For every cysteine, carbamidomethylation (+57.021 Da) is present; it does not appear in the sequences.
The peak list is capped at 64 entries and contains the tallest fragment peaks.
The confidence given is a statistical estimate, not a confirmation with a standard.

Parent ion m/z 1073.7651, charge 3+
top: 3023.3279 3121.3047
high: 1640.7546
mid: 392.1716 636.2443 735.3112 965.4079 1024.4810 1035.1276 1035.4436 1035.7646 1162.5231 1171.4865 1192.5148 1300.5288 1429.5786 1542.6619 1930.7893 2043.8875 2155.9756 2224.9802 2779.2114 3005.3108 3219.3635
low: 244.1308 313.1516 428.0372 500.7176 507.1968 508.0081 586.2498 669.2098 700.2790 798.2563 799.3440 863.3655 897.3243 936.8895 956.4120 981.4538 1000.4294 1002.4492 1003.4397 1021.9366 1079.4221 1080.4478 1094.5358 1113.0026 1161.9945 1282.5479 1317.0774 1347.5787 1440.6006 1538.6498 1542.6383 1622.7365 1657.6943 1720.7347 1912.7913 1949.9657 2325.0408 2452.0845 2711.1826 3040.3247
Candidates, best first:
1. KDS[Phospho]EEEVS[Phospho]LLGSQDIEEGNHQVEDGCR, probability 0.99
Mods: phosphorylation on S3 and phosphorylation on S8 | Molecular formula: C122H197N37O59P2S | Calculated monoisotopic mass: 3218.2748 Da | Intensity explained: 33% | Cleavages seen: 19 of 26 | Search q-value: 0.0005 | Residues whose order the peaks leave open: K1-D2, S3-E5, S12-Q13, G18-N19, G25-R27
Interpreted peaks: 392.17 = y3, 507.20 = y4, 636.24 = y5, 735.31 = y6, 863.37 = y7, 1000.43 = y8, 500.72 = y8(2+), 1171.49 = y10, 586.25 = y10(2+), 1300.53 = y11, 1429.58 = y12, 1542.66 = y13, 1657.69 = y14, 936.89 = y16(2+), 965.41 = y17(2+), 1021.94 = y18(2+), 2155.98 = y19, 1161.99 = y20(2+), 244.13 = b2, 669.21 = b5, 798.26 = b6, 897.32 = b7, 1282.55 = y11-H2O, 1912.79 = y17-NH3, 956.41 = y17-H2O(2+), 2224.98 = y20-H3PO4, 1113.00 = y20-H3PO4(2+), 1162.52 = y21-H3PO4(2+), 2711.18 = y24-H3PO4, 313.15 = b3-H3PO4, 700.28 = b6-H3PO4, 799.34 = b7-H3PO4, 1079.42 = b9-H3PO4, 1192.51 = b10-H3PO4

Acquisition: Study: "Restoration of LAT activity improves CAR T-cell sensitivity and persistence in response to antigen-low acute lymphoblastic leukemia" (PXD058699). The sample under study is from Homo sapiens. The digest was prepared with trypsin. MS instrument: Q Exactive HF-X. These are deconvoluted peaks, so an ion of higher charge, the precursor included, can appear at its 1+ m/z.